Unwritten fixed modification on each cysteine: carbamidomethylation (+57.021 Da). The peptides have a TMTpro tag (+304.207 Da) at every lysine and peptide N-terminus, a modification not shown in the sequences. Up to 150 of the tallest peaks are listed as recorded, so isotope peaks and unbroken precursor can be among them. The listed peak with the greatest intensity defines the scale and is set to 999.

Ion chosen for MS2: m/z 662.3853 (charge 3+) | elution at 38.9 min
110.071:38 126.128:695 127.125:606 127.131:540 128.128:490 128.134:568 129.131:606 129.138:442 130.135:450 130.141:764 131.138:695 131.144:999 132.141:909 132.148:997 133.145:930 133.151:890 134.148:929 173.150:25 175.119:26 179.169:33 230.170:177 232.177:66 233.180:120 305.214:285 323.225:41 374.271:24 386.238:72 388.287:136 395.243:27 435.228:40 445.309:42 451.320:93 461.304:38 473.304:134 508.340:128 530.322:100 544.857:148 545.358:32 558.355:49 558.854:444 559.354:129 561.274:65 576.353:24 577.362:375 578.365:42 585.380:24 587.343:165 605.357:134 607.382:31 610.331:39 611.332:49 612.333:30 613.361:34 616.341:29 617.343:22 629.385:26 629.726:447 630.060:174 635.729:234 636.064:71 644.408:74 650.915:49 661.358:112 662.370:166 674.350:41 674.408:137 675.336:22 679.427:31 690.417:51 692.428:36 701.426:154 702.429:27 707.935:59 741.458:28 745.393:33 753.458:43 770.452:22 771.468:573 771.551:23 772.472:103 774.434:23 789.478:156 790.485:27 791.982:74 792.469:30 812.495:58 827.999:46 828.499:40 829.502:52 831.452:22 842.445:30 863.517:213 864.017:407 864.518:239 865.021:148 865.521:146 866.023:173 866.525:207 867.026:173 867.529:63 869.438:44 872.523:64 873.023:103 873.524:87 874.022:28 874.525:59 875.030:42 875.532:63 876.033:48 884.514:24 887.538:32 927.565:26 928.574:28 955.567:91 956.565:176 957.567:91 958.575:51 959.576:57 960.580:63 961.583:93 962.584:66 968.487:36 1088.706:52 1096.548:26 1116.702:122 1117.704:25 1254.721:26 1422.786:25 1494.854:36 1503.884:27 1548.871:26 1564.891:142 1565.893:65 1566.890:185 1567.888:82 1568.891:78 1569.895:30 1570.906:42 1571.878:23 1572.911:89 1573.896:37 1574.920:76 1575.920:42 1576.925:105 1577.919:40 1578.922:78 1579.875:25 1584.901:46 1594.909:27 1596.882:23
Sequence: PAGGPKPPS[Phospho]GK [almost certain]
Elemental formula: C68[13C]21H149N16[15N]6O25P; Theoretical neutral mass: 1984.1328 Da; Error: +0.6 ppm; Intensity explained: 68%; Cleavages seen: 8 of 10; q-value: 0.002; Protein's organism: Homo sapiens
Fragment annotation:
451.320: y1 +K
508.340: y2 +G
675.336: y3 +S[Phospho]
869.438: y5 +PP
435.228: y5(2+)
473.304: b2 +PA
530.322: b3 +G
587.343: b4 +G
1116.702: b6 +PK
558.854: b6(2+)
607.382: b7(2+) +P
577.362: y3-H3PO4
674.408: y4-H3PO4
771.468: y5-H3PO4
386.238: y5-H3PO4(2+)
650.915: y7-H3PO4(2+)
679.427: y8-H3PO4(2+)
1494.854: y9-H2O
707.935: y9-H3PO4(2+)
690.417: b9-H3PO4(2+)
374.271: a1
445.309: a2
559.354: a4
1088.706: a6
629.726: precursor-H3PO4(3+)
644.408: internal GGPK
305.214: tag ion
126.128: reporter ion
127.125: reporter ion
127.131: reporter ion
128.128: reporter ion
128.134: reporter ion
129.131: reporter ion
129.138: reporter ion
130.135: reporter ion
130.141: reporter ion
131.138: reporter ion
131.144: reporter ion
132.141: reporter ion
132.148: reporter ion
133.145: reporter ion
133.151: reporter ion
134.148: reporter ion
578.365: y3-H3PO4 isotope
630.060: precursor-H3PO4(3+) isotope
772.472: y5-H3PO4 isotope
1117.704: b6 isotope

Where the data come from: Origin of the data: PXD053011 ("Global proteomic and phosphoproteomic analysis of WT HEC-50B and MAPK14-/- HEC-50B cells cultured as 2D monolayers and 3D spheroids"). Species sampled: Homo sapiens. Sample details: strain: HEC-50B; material: cells; time: 12 days culture; extract: phosphopeptides (Fe-NTA enrichment); mixed conditions: wild type and MAPK14 knockout, 2D monolayer and 3D spheroid; fraction: 1. Digest: trypsin. Acquired on Orbitrap Exploris 480 with HCD.